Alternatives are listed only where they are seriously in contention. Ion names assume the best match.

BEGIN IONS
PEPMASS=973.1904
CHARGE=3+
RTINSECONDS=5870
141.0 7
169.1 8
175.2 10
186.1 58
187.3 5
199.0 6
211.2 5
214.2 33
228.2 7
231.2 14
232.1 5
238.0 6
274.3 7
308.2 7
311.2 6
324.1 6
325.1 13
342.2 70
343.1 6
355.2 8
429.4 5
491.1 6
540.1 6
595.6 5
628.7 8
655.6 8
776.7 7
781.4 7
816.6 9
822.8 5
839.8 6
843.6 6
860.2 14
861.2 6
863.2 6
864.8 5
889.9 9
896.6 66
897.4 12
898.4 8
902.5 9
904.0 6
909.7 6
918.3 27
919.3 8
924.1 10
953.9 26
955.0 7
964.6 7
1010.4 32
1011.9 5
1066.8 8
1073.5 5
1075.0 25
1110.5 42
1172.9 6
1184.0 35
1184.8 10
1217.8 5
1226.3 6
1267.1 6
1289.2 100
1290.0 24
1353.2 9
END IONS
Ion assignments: {"175.2": "y_1 +R", "655.6": "y_12++", "889.9": "y_18++", "918.3": "y_19++ +G", "953.9": "y_20++ +A", "1010.4": "y_21++ +L", "1075.0": "y_22++ +E", "1110.5": "y_23++ +A", "1184.0": "y_24++ +F", "1353.2": "y_27++ +QPL", "902.5": "y_27+++", "214.2": "b_2 +NV", "342.2": "b_3 +Q", "324.1": "b_3-H2O", "325.1": "b_3-NH3", "186.1": "a_2"}
Putative peptide: NVQPLFAELAGGGLAVAHNGNLTNALSIR - 0.90
Theoretical neutral mass: 2916.5570 Da | Intensity explained: 45% | Cleavages seen: 11 of 28 | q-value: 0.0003 | Source protein: Amidophosphoribosyltransferase (purF, A0A1S1P706) | Position in protein: 107-135 | Species: Methylorubrum extorquens | Order not fixed by the main ion series: N1-V2, P4-L5, G12-A17, H18-I28

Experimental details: The origin of the sample is Methylorubrum extorquens PA1. Sample details: strain: PA1; material: bacterial cells. Digested with trypsin. Spectra were recorded on Orbitrap Fusion using HCD fragmentation. Fragment masses are of low resolution, good to about 0.5 m/z.